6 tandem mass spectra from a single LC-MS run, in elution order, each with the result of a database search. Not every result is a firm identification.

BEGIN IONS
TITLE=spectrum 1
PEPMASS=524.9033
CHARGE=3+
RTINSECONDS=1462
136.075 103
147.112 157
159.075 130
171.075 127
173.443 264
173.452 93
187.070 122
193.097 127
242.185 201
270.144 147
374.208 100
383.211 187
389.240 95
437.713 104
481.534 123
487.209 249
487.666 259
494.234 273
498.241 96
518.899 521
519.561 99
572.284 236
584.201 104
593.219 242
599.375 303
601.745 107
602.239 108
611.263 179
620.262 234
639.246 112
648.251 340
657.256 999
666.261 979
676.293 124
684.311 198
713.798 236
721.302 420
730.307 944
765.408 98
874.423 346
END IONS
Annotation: none made
Plausible peptides: no reliable match
Precursor neutral mass: 1571.688 Da

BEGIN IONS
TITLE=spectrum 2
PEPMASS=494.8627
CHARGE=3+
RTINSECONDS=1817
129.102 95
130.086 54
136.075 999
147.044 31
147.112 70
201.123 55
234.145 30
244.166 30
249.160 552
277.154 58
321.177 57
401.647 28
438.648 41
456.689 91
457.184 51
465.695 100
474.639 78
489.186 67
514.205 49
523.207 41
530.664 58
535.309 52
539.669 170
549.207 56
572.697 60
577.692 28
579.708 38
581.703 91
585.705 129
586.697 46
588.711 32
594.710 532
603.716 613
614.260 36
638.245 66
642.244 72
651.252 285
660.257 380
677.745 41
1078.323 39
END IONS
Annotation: y1 = 147.112, y2 = 234.145, y3 = 321.177, y5 = 535.309, y9++ = 523.207, y10++ = 603.716, y11++ = 660.257, b2 = 277.154, y1-H2O = 129.102, y1-NH3 = 130.086, y9-H2O++ = 514.205, y10-H2O++ = 594.710, y11-H2O++ = 651.252, a2 = 249.160, p-NH3+++ = 489.186, int. IS = 201.123, imm(Y) = 136.075
Plausible peptides: {"YIC[+58.0055]DNQDTISSK with a calcium ion in place of two protons (+37.947 Da) (unlocalised)": 0.90}
Precursor neutral mass: 1481.566 Da

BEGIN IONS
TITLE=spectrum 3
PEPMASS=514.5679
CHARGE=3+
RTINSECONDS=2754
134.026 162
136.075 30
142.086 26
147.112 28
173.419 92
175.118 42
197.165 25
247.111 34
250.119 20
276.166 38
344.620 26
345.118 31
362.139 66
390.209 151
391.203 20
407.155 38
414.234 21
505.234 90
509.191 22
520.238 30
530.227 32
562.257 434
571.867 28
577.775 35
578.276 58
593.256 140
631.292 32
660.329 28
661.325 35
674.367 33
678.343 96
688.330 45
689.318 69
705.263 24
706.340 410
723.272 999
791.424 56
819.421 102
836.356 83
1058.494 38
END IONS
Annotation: y1 = 175.118, y2 = 276.166, y3 = 390.209, y4 = 505.234, y5 = 562.257, y6 = 723.272, y6++ = 362.139, y7 = 836.356, b4 = 593.256, b5 = 706.340, b6 = 819.421, y6-H2O = 705.263, b5-H2O = 688.330, b5-NH3 = 689.318, a5 = 678.343, a6 = 791.424, int. NYE = 407.155, int. NYEL = 520.238, imm(Y) = 136.075
Plausible peptides: {"K[+58.0055]NYELLC[+58.0055]GDNTR": 0.70, "another sequence or form": 0.30}
Precursor neutral mass: 1540.682 Da

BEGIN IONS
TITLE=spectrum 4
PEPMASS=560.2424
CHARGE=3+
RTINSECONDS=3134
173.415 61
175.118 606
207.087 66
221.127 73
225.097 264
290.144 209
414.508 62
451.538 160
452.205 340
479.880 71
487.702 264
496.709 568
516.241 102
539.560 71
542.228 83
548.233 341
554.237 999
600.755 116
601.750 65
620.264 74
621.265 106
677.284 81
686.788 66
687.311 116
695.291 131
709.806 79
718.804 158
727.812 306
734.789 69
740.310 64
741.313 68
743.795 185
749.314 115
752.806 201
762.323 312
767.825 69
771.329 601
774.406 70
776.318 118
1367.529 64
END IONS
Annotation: none made
Plausible peptides: none found
Precursor neutral mass: 1677.705 Da

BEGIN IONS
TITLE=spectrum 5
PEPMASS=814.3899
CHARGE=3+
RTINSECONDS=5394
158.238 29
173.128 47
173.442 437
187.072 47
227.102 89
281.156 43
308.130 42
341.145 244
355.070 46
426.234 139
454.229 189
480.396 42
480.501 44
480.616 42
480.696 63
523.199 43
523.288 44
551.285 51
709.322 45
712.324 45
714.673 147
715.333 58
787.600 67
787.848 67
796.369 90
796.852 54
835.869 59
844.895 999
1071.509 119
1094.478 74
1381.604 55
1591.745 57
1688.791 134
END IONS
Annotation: y2 = 308.130, y9 = 1094.478, y12 = 1381.604, y14 = 1591.745, y14++ = 796.369, y15 = 1688.791, y15++ = 844.895, y19++ = 1071.509, y19+++ = 714.673, b2 = 187.072, y14-NH3++ = 787.848, int. PE = 227.102, int. PEN = 341.145, int. IPEN = 454.229, int. PENLP = 551.285
Plausible peptides: {"DAIPENLPPLTADFAEDKD[-18.0106]VC[+58.0055]K": 0.15, "DAIPENLPPLTADFAED[-18.0106]KDVC[+58.0055]K": 0.15, "DAIPENLPPLTADFAE[-18.0106]DKDVC[+58.0055]K": 0.05, "another sequence or form": 0.65}
The fragments leave the site open.
Precursor neutral mass: 2440.148 Da

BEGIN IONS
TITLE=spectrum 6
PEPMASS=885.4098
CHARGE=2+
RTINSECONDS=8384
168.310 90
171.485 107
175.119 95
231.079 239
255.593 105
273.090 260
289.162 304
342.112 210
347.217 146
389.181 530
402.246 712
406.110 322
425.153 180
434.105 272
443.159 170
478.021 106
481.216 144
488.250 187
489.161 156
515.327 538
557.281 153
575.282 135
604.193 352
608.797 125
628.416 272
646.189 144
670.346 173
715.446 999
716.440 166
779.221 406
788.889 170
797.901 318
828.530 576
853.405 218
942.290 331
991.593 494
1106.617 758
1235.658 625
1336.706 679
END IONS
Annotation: y1 = 175.119, y2 = 289.162, y3 = 402.246, y4 = 515.327, y5 = 628.416, y6 = 715.446, y7 = 828.530, y8 = 991.593, y9 = 1106.617, y10 = 1235.658, y11 = 1336.706, y13++ = 797.901, b2 = 273.090, b3 = 434.105, b6 = 779.221, b7 = 942.290, y13-H2O++ = 788.889, b5-H2O = 646.189, a3 = 406.110, p-CH4SO++ = 853.405, int. PC[+58.0055]TED = 604.193
Plausible peptides: {"[+27.9949]-M[+15.9949]PC[+58.0055]TEDYLSLILNR": 0.65, "[+27.9949]-MP[+15.9949]C[+58.0055]TEDYLSLILNR": 0.25}
The fragments leave the site open.
Precursor neutral mass: 1768.805 Da

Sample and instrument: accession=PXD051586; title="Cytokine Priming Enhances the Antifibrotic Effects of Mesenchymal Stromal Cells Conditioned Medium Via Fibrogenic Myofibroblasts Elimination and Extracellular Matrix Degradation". The specimen is from Homo sapiens. Sample conditions: strain: adipose-derived mesenchymal stromal cells; material: conditioned medium; treatment: none (resting); extract: proteins retained on 3 kDa filter. Digestion of the proteins employed trypsin. The mass spectrometer used for acquisition was Orbitrap Fusion.